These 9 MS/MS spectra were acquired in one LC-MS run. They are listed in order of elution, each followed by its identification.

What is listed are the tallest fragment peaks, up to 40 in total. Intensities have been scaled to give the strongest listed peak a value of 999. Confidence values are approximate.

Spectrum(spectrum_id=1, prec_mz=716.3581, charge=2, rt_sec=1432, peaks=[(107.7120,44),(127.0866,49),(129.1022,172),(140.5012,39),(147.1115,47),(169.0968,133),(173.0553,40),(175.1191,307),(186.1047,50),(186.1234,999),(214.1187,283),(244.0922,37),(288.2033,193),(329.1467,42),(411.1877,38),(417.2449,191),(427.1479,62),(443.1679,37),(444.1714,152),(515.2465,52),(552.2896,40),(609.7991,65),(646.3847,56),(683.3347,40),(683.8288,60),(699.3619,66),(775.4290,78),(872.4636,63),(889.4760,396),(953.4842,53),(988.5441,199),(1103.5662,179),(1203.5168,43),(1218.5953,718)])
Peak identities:
175.12 y1 +R
646.38 y5
775.43 y6 +E
889.48 y7 +N
988.54 y8 +V
1103.57 y9 +D
552.29 y9++
1218.60 y10 +D
609.80 y10++
214.12 b2 +NV
329.15 b3 +D
444.17 b4 +D
427.15 b4-NH3
186.12 a2
244.09 int. NE
Top candidate: NVDDVNEETIKR 0.99
Precursor error: +1.1 ppm; Explained intensity: 72%; Backbone bonds with an ion: 7 of 11; Observed mass: 1430.702 Da

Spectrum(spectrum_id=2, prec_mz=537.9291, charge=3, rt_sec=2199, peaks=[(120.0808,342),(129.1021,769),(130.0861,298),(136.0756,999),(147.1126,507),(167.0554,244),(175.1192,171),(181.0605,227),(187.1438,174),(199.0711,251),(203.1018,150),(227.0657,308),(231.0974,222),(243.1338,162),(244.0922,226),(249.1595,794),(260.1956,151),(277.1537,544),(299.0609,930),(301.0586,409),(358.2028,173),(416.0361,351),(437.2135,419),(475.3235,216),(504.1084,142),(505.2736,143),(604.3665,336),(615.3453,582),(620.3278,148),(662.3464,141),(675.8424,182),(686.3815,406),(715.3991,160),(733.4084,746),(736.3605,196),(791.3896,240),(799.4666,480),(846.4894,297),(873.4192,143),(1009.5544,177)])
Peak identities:
147.11 y1 +K
260.20 y2 +I
475.32 y4 +SK
604.37 y5 +E
733.41 y6 +E
846.49 y7 +L
1009.55 y8 +Y
620.33 y10++ +TE
129.10 y1-H2O
130.09 y1-NH3
715.40 y6-H2O
358.20 y6-H2O++
675.84 y11-NH3++
227.07 b2-H2O
136.08 imm. Y
Top candidate: EDQTEYLEESKIK 0.99
Precursor error: -1.3 ppm; Explained intensity: 40%; Backbone bonds with an ion: 8 of 12; Observed mass: 1610.765 Da

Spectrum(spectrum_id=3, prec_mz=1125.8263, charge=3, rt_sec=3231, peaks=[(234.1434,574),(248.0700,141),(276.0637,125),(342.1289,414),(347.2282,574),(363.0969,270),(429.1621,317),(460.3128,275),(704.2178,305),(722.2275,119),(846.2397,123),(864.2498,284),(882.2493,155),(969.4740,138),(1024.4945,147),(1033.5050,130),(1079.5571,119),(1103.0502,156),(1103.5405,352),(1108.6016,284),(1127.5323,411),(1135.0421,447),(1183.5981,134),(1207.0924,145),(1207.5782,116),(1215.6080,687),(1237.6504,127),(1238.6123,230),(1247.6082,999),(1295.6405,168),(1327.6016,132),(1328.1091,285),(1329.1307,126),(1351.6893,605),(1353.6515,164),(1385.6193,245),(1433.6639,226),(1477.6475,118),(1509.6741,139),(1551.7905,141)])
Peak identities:
234.14 y2 +SK
347.23 y3 +I
460.31 y4 +I
1079.56 y11
1237.65 y13 +GT
1351.69 y15 +GG
1551.79 y17 +SL
1135.04 y23++
1247.61 y25++ +PQ
1327.60 y26++ +C(+57.02)
722.23 b6
882.25 b7 +C(+57.02)
1024.49 y21-NH3++
1103.05 y23-CH4SO++
1215.61 y25-CH4SO++
1238.61 y25-H2O++
342.13 b3-H2O
429.16 b4-H2O
704.22 b6-H2O
864.25 b7-H2O
248.07 int. SC(+57.02)
276.06 int. C(+57.02)D
363.10 int. SC(+57.02)D
1328.11 y26++ M+1
Top candidate: ETESC(+57.02)DC(+57.02)PQGFQM(+15.99)THSLGGGTGSGM(+15.99)GTLIISK 0.90
Precursor error: +1.4 ppm; Explained intensity: 72%; Backbone bonds with an ion: 10 of 31; Observed mass: 3374.457 Da

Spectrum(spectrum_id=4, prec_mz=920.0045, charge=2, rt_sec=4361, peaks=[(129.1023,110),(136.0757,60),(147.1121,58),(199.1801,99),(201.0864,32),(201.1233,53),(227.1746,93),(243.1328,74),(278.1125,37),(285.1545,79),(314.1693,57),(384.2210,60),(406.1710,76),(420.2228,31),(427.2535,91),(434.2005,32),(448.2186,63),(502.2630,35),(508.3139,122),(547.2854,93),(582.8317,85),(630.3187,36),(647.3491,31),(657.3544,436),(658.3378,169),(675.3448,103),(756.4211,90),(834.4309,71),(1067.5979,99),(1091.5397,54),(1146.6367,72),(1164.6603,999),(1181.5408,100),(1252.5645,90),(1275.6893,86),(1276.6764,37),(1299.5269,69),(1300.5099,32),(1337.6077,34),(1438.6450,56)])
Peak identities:
147.11 y1 +K
657.35 y7
756.42 y8 +V
1067.60 y11 +PTI
1164.66 y12 +P
582.83 y12++
384.22 b4
547.29 b5 +Y
675.34 b6 +Q
201.12 y2-NH3
1146.64 y12-H2O
1275.69 y13-NH3
129.10 a2
647.35 a6
278.11 int. NY
285.15 int. GIN
406.17 int. NYQ
448.22 int. GINY
508.31 int. PPTIV
136.08 imm. Y
Top candidate: VGINYQPPTIVPGGDLAK 0.90
Precursor error: +0.4 ppm; Explained intensity: 69%; Backbone bonds with an ion: 7 of 17; Observed mass: 1837.994 Da

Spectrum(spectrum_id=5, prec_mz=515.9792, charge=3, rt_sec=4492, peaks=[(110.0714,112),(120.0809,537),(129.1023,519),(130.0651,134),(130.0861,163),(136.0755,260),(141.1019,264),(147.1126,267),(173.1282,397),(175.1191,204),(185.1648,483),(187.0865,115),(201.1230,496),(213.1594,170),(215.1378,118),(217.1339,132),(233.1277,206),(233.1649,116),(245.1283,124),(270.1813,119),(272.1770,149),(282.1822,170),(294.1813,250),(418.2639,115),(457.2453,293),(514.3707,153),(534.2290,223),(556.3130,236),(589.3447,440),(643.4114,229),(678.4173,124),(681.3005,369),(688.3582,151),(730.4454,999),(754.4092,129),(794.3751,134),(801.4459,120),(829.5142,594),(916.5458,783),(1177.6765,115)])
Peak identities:
147.11 y1 +K
1177.68 y10
589.34 y10++
213.16 b2 +VL
270.18 b3 +G
129.10 y1-H2O
130.09 y1-NH3
185.16 a2
136.08 imm. Y
Top candidate: VLGVPYTTVLDKLK 0.90
Precursor error: -1.3 ppm; Explained intensity: 24%; Backbone bonds with an ion: 4 of 13; Observed mass: 1544.916 Da

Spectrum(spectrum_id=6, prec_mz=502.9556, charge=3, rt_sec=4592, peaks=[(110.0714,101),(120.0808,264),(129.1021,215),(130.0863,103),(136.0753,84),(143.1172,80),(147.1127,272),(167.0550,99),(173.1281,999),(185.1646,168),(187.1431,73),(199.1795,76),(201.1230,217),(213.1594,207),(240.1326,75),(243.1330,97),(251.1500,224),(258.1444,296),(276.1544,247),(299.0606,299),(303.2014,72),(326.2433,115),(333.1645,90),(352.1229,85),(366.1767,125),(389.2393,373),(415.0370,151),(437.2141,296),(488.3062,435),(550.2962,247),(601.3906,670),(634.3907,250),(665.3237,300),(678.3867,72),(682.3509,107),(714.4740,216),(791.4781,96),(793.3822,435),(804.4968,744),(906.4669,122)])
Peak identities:
147.11 y1 +K
276.15 y2 +E
389.24 y3 +L
488.31 y4 +V
601.39 y5 +L
714.47 y6 +L
251.15 b2 +LH
366.18 b3 +D
437.21 b4 +A
550.30 b5 +L
665.32 b6 +D
333.16 b6++
793.38 b7 +Q
906.47 b8 +L
129.10 y1-H2O
130.09 y1-NH3
258.14 y2-H2O
185.16 int. LV-CO
213.16 int. LV
243.13 int. LE
326.24 int. LLV
110.07 imm. H
Top candidate: LHDALDQLLVLEK 0.99
Precursor error: -0.2 ppm; Explained intensity: 58%; Backbone bonds with an ion: 11 of 12; Observed mass: 1505.845 Da

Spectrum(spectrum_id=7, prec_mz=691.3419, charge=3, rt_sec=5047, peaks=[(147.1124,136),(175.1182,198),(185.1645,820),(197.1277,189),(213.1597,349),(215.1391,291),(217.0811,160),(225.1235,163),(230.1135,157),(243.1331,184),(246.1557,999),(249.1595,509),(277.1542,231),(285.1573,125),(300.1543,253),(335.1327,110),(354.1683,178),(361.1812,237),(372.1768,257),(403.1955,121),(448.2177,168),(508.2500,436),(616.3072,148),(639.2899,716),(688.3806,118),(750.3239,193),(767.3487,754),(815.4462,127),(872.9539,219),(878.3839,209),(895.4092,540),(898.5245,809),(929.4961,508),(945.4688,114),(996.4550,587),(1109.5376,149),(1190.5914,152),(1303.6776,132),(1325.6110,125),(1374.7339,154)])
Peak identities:
175.12 y1 +R
246.16 y2 +A
361.18 y3 +D
508.25 y4 +F
639.29 y5 +M
767.35 y6 +Q
895.41 y7 +Q
996.46 y8 +T
1109.54 y9 +L
1325.61 y11 +SE
277.15 b2 +IY
448.22 b4 +NG
750.32 y6-NH3
878.38 y7-NH3
945.47 b9-H2O
249.16 a2
197.13 int. LT-H2O
215.14 int. LT
217.08 int. SE
225.12 int. EL-H2O
230.11 int. TQ
243.13 int. EL
285.16 int. NGL
335.13 int. YNG
Top candidate: IYNGLSVSELTQQMFDAR 0.99
Precursor error: -0.3 ppm; Explained intensity: 63%; Backbone bonds with an ion: 12 of 17; Observed mass: 2071.004 Da

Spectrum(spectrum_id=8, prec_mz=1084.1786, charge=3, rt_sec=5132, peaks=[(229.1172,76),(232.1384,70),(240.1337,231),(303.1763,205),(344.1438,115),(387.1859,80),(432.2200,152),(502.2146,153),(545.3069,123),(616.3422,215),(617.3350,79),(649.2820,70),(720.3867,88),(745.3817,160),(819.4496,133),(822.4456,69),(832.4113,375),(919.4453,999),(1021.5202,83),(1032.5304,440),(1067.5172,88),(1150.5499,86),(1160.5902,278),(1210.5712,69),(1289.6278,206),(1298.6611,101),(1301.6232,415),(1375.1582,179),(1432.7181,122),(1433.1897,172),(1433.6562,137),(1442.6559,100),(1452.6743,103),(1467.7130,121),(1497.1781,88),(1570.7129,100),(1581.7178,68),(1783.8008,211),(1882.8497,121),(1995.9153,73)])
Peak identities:
232.14 y2 +GR
303.18 y3 +A
432.22 y4 +E
545.31 y5 +L
616.34 y6 +A
745.38 y7 +E
832.41 y8 +S
919.45 y9 +S
1032.53 y10 +L
1160.59 y11 +Q
1289.63 y12 +E
1452.67 y13 +Y
1581.72 y14 +E
1783.80 y16 +SD
1882.85 y17 +V
1995.92 y18 +L
1301.62 y23++
1375.16 y24++ +F
1497.18 y26++ +ED
387.19 b4
502.21 b5 +D
649.28 b6 +F
1467.71 b13
240.13 b3-H2O
229.12 int. VE
344.14 int. VED
720.39 int. PLC(+57.02)VHL
Top candidate: ASVEDFPLC(+57.02)VHLVSDEYEQLSSEALEAGR 0.99
Precursor error: +0.1 ppm; Explained intensity: 80%; Backbone bonds with an ion: 20 of 28; Observed mass: 3249.514 Da

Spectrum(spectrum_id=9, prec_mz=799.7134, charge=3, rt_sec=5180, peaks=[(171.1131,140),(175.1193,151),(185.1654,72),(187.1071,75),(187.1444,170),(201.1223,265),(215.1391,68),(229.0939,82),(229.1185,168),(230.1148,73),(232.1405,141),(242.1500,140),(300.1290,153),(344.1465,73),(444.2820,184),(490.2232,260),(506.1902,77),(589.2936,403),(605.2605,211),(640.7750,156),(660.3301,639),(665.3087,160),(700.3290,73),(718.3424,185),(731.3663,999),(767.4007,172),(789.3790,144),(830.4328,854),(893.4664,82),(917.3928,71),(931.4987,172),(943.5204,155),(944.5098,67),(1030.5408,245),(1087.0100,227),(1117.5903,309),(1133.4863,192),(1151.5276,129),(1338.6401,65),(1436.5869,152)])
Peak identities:
175.12 y1 +R
232.14 y2 +G
490.22 y4 +EE
589.29 y5 +V
660.33 y6 +A
731.37 y7 +A
830.43 y8 +V
943.52 y9 +I
1030.54 y10 +S
1117.59 y11 +S
230.11 b3 +SAA
506.19 b5 +EM(+15.99)
605.26 b6 +V
718.34 b7 +L
789.38 b8 +A
1133.49 b11 +DDN
700.33 b7-H2O
1436.59 b14-H2O
171.11 int. VA
201.12 int. SI
229.12 int. VE
242.15 int. VAA
Top candidate: SAAEM(+15.99)VLADDNFSSIVAAVEEGR 0.99
Precursor error: +0.8 ppm; Explained intensity: 73%; Backbone bonds with an ion: 16 of 22; Observed mass: 2396.118 Da

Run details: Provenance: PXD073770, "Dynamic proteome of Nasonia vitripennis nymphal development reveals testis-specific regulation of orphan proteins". The sample derives from Nasonia vitripennis. Tissues crushed in liquid nitrogen, lysed in PBS with 0.1% SDS and protease inhibitors; 15 µg short-run SDS-PAGE, single band in-gel reduced, alkylated, trypsin-digested; label-free nanoLC-MS/MS on Q Exactive HF. The sample was digested using trypsin. Instrument for these spectra: Q Exactive HF.